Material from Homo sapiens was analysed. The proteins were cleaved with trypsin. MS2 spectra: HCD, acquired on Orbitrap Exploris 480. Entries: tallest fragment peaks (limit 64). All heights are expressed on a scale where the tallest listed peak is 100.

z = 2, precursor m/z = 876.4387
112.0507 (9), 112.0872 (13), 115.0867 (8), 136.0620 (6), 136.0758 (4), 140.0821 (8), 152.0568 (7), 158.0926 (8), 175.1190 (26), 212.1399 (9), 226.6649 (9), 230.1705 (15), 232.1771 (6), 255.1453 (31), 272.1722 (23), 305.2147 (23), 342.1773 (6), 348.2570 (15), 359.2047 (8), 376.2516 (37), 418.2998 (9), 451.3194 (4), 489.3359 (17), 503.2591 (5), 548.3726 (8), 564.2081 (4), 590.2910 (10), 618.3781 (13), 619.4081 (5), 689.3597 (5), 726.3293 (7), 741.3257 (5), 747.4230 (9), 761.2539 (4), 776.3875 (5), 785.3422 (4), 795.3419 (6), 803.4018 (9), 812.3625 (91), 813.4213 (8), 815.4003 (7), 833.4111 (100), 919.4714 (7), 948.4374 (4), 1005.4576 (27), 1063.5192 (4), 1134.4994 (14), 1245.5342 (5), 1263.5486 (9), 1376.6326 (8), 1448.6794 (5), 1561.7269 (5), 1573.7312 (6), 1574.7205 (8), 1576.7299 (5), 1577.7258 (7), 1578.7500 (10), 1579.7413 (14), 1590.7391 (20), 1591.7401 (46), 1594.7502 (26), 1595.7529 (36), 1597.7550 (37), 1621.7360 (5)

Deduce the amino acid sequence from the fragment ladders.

At charge 2+, a precursor m/z of 876.4387 gives a neutral mass of 1750.863 Da.

y ladder (C-terminus first), start = water + proton (19.018):
y1 175.1190: +156.1012 = R
y2 272.1722: +97.0532 = P
y3 359.2047: +87.0325 = S
y5 503.2591: +144.0544 = possibly G + S (order not shown)
y6 590.2910: +87.0319 = S
y7 689.3597: +99.0687 = V
y8 776.3875: +87.0278 = S
y9 833.4111: +57.0236 = G
y10 948.4374: +115.0263 = D
y11 1005.4576: +57.0202 = G
y12 1134.4994: +129.0418 = E
y13 1263.5486: +129.0492 = E
y14 1376.6326: +113.0840 = L/I
From the final y ion to the whole peptide (MH+): 375.24 = A with the terminal +304.21

b series, read from the N-terminus, beginning at a proton (1.007):
b1 376.2516: +375.2443 = A with the terminal +304.21
b2 489.3359: +113.0843 = L/I
b3 618.3781: +129.0422 = E
b4 747.4230: +129.0449 = E
b6 919.4714: +172.0484 = possibly D + G (order not shown)
b8 1063.5192: +144.0478 = possibly G + S (order not shown)

What the steps support is (tmtpro)-ALEEGDGSVS[144.0544]SPR; they leave the rest open. Each L may be isoleucine.

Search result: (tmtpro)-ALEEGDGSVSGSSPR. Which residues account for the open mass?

GS accounts for the 144.0544 gap (calc. 144.053).
Calculated mass 1750.866 Da; observed 1750.863 Da.

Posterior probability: 0.99
What each peak is: 175.1190 (y1) | 272.1722 (y2) | 359.2047 (y3) | 503.2591 (y5) | 590.2910 (y6) | 689.3597 (y7) | 776.3875 (y8) | 833.4111 (y9) | 948.4374 (y10) | 1005.4576 (y11) | 1134.4994 (y12) | 1263.5486 (y13) | 1376.6326 (y14) | 376.2516 (b1) | 489.3359 (b2) | 618.3781 (b3) | 747.4230 (b4) | 919.4714 (b6) | 1063.5192 (b8) | 158.0926 (y1-NH3) | 255.1453 (y2-NH3) | 342.1773 (y3-NH3) | 815.4003 (y9-H2O) | 1245.5342 (y13-H2O) | 348.2570 (a1) | 112.0872 (imm. R-NH3) | 305.2147 (tag ion)